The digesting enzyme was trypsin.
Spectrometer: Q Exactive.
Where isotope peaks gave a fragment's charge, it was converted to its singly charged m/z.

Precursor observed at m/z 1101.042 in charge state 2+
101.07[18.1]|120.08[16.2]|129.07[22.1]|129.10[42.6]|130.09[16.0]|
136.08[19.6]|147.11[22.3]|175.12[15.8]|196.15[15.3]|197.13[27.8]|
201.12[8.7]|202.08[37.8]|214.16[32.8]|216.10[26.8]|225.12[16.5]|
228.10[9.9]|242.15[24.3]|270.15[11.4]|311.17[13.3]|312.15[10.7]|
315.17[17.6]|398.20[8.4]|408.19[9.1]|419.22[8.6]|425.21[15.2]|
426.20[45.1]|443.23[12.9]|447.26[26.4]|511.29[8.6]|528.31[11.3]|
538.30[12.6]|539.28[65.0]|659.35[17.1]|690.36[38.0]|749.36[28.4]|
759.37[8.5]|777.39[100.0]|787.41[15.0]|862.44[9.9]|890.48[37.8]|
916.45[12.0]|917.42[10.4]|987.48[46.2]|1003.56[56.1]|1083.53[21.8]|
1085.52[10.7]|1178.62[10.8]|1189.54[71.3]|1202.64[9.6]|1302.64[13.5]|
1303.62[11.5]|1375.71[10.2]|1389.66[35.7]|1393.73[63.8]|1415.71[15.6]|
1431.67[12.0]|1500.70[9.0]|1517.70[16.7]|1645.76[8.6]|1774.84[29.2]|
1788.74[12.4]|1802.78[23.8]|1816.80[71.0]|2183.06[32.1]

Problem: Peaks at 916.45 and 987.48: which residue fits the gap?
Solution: The gap is 71.03, which matches alanine (A), residue mass 71.04.

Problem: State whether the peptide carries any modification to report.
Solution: No, none to report.

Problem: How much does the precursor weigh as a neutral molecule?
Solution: Take the m/z, subtract 1.00728, multiply what remains by 2, and you get 2200.069 Da.

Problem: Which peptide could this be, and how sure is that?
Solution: QISNLQQSISDAEQRGENAL
Assignment confidence: 0.99

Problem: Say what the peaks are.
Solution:
| m/z | ion |
|---|---|
| 101.07 | a(1) |
| 214.16 | a(2) |
| 225.12 | b(2)-NH3 |
| 242.15 | b(2) |
| 311.17 | b(3)-H2O |
| 312.15 | b(3)-NH3 |
| 315.17 | ISN internal |
| 425.21 | b(4)-H2O |
| 426.20 | b(4)-NH3 |
| 443.23 | b(4) |
| 538.30 | b(5)-H2O |
| 539.28 | b(5)-NH3 |
| 659.35 | y(6) |
| 759.37 | y(14)^2 |
| 787.41 | y(7) |
| 916.45 | y(8) |
| 987.48 | y(9) |
| 1189.54 | y(11) |
| 1302.64 | y(12) |
| 1389.66 | y(13) |
| 1500.70 | y(14)-NH3 |
| 1517.70 | y(14) |
| 1645.76 | y(15) |

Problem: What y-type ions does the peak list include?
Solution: y6, y7, y8, y9, y11, y12, y13, y14 and y15.